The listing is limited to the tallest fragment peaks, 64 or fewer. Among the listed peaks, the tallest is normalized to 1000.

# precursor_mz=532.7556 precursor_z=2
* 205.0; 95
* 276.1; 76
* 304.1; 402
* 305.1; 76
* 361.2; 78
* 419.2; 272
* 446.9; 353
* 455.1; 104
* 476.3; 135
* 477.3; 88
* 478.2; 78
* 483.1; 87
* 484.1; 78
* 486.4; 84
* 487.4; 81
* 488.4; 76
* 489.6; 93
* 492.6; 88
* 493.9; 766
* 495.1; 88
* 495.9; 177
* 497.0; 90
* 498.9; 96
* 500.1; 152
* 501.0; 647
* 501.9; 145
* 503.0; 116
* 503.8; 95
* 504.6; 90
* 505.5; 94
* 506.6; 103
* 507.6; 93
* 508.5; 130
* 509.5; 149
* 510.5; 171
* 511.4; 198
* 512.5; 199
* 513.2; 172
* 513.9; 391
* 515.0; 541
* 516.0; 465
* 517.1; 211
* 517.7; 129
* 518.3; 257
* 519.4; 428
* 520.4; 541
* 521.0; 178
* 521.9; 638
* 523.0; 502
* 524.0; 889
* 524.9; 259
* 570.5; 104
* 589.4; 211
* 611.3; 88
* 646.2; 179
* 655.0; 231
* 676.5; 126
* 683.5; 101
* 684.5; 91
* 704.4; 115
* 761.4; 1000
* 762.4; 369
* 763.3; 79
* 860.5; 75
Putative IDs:
1) M(ox)GVGDAVSNAK | confident, 99%
Precursor mass error: -0.2 ppm; Share of listed intensity explained: 28%; Backbone bonds with an ion: 6 of 10; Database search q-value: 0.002; Residues the ladder does not order: M1-G2, S8-K11
Annotation: 761.4 y8, 524.0 parent-H2O++, 304.1 b3, 762.4 y8 isotope, 419.2 y4, 518.3 y5, 589.4 y6, 476.3 b5, 704.4 y7, 205.0 b2, 361.2 b4, 276.1 a3, 860.5 y9

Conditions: Species in the dataset: Streptococcus agalactiae FSL S3-026 and Streptococcus dysgalactiae subsp. equisimilis SK1249. The study examines how the multidomain architecture of the Streptococcus dysgalactiae phage endolysin PlySK1249 (amidase, LysM binding and CHAP endopeptidase domains) contributes to lysis and how host cell wall proteases cleave it. LC-MS/MS was used for three purposes: peptidoglycan digests from the full enzyme and truncated constructs, gel bands of proteolysed endolysin, and size-exclusion fractions of a cell wall protein extract, to identify the proteases. The proteins were cleaved with trypsin. Low-resolution MS/MS; allow 0.5 m/z on fragment masses.